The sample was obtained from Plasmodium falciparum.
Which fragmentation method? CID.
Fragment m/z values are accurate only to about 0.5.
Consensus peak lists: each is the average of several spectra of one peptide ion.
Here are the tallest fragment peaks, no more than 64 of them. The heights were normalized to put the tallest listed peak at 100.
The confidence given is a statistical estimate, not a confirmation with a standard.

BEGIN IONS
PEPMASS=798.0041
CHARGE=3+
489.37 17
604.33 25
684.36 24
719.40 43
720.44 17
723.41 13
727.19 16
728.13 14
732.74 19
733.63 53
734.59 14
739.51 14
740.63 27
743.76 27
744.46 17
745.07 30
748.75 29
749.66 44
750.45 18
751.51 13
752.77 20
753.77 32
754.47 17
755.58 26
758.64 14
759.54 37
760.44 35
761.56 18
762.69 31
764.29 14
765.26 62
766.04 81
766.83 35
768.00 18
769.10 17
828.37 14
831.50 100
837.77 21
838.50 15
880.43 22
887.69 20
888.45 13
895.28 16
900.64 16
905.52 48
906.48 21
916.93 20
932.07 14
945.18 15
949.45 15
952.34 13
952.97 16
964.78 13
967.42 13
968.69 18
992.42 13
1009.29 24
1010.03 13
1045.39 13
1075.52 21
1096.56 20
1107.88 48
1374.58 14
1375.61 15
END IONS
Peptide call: VWTS[+79.9663]GQVEEYDLDADDINSR - 60%; alternatively VWT[+79.9663]SGQVEEYDLDADDINSR - 30%
The peaks do not settle the modification site.
Fragment assignments for the first candidate: precursor-H3PO4^3 at 765.26; y8 at 905.52; y6 at 719.40; y5 at 604.33; b17^2 at 1009.29; y8 isotope at 906.48; b14^2 at 837.77; b9 at 1096.56; y6 isotope at 720.44; b12^2 at 744.46; y4 at 489.37; b15^2 at 895.28; b7 at 838.50; b8-H2O at 949.45; b11 isotope at 1375.61; b6 at 739.51; b11 at 1374.58; b16^2 at 952.34; b8 at 967.42